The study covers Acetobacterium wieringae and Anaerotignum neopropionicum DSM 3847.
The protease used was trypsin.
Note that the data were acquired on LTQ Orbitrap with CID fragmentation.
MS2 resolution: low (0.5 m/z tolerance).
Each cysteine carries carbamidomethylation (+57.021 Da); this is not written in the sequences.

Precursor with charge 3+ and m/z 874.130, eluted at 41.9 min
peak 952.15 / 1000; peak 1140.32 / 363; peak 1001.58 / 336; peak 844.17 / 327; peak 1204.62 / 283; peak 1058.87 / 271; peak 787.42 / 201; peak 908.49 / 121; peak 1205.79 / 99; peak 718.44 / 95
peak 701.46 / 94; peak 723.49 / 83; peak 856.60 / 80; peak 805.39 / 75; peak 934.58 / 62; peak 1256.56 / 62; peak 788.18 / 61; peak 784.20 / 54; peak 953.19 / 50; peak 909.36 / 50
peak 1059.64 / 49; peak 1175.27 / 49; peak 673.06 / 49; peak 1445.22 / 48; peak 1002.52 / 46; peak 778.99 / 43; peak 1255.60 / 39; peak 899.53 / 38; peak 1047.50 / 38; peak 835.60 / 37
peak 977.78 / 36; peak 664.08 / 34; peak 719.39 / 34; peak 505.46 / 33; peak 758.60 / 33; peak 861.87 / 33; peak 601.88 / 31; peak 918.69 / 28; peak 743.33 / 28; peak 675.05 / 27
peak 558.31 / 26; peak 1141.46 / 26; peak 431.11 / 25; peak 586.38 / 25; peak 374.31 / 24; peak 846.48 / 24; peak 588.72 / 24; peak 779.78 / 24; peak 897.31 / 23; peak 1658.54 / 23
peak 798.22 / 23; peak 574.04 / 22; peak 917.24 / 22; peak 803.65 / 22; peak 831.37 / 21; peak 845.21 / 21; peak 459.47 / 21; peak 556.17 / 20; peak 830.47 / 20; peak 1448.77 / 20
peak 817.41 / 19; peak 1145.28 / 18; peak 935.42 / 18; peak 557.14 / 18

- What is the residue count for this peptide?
  Residue count: 23.

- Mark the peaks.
  374.31 y3, 586.38 y5, 918.69 y8, 675.05 y12++, 723.49 y13++, 844.17 y15++, 908.49 y16++, 952.15 y17++, 1001.58 y18++, 1058.87 y19++, 1140.32 y20++, 1204.62 y21++, 505.46 b4, 718.44 b6, 805.39 b7, 934.58 b8, 1047.50 b9, 701.46 b6-NH3, 1255.60 b11-NH3, 787.42 y14++ or b7-H2O, 719.39 b6 13C, 935.42 b8 13C

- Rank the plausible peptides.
  * VLEYNVSELQPMVTVGFKPDQVK (0.99)

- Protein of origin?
  3-isopropylmalate dehydratase large subunit (FXB42_10625, A0A5D0WLW3, Acetobacterium wieringae), residues 268 to 290.